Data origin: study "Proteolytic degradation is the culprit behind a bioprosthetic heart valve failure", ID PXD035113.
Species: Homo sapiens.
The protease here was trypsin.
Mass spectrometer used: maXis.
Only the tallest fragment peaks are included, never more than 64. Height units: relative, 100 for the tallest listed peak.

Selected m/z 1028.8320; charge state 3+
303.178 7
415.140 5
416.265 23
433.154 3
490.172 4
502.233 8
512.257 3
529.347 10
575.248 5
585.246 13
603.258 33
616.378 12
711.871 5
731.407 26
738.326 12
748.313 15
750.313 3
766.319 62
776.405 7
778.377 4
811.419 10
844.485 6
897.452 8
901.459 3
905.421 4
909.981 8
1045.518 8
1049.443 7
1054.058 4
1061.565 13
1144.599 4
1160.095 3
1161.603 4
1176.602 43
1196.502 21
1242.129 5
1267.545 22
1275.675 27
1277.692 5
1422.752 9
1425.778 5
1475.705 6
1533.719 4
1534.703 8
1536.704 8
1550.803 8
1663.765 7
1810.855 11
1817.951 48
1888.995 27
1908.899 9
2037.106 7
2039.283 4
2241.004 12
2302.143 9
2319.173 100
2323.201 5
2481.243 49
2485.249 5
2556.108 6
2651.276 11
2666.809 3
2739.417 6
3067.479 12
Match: GGC(cam)ASGLYPDAFAPVAQFVNW(diox)IDSIIQR (prob. 0.90)
Modified residues: carbamidomethylation on C3 and dioxidation on W21 | Mass error: -2.2 ppm | Explained intensity: 74% | Bonds covered: 20 of 27 | Protein: Neutrophil elastase (ELANE, P08246) | Protein positions: 221-248 | Order taken from the database: G1-A4, P9-D10, P14-V15, N20-W21, Q27-R28
Assigned peaks: y(20) at 2319.17; b(8) at 766.32; y(15) at 1817.95; y(9) at 1176.60; b(7) at 603.26; y(16) at 1889.00; y(10) at 1275.68; y(6) at 731.41; y(3) at 416.27; b(13) at 1267.55; b(12) at 1196.50; b(8)-H2O at 748.31; b(7)-H2O at 585.25; y(5) at 616.38; b(21) at 2241.00; a(8) at 738.33; y(4) at 529.35; y(13) 2+ at 811.42; y(20)-NH3 at 2302.14; b(19) at 1908.90; y(11) at 1422.75; b(16) at 1534.70; y(12) at 1550.80; internal PDAFA at 502.23; y(8)-NH3 at 1045.52; b(11) at 1049.44; y(2) at 303.18; y(24) at 2739.42; y(7) at 844.49; y(11) 2+ at 711.87; b(5)-H2O at 415.14; b(6) at 490.17; y(18) 2+ at 1054.06; y(20) 2+ at 1160.10; b(5) at 433.15